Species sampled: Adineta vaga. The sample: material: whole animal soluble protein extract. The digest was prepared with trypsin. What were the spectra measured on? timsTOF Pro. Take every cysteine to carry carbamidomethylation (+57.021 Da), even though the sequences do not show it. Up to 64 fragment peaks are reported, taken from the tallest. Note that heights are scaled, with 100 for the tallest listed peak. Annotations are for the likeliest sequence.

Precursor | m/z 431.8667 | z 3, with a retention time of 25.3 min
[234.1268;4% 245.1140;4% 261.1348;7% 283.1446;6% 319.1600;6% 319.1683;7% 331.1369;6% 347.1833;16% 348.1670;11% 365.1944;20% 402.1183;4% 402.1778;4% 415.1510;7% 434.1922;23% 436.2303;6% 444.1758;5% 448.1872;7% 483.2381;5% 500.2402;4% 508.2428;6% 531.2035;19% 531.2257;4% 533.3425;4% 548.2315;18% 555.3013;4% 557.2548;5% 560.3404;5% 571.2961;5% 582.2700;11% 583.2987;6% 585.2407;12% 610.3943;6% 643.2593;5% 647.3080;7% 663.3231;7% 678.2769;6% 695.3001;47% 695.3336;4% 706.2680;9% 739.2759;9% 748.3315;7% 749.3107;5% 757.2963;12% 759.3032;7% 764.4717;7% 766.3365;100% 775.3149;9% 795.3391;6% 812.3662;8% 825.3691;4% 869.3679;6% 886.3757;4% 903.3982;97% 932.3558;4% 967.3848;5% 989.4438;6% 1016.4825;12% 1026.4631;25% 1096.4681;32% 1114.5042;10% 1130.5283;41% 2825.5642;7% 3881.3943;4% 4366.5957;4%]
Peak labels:
319.1600 y3 +GDK
434.1922 y4 +D
548.2315 y5 +N
695.3001 y6 +F
766.3365 y7 +A
903.3982 y8 +H
1016.4825 y9 +L
1130.5283 y10 +N
245.1140 y2-NH3
531.2035 y5-NH3
678.2769 y6-NH3
748.3315 y7-H2O
749.3107 y7-NH3
886.3757 y8-NH3
557.2548 y10-NH3++
582.2700 b5-NH3
365.1944 int NLH
436.2303 int NLHA
Proposed peptide: YNLHAFNDGDK (firm, 99%)
Mods: none; Elemental formula: C57H80N16O19; Calculated mass: 1292.5786 Da; Mass error: -0.2 ppm; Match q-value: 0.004; Precursor neutral mass: 1292.578 Da; Stretches of unproven order: G9-K11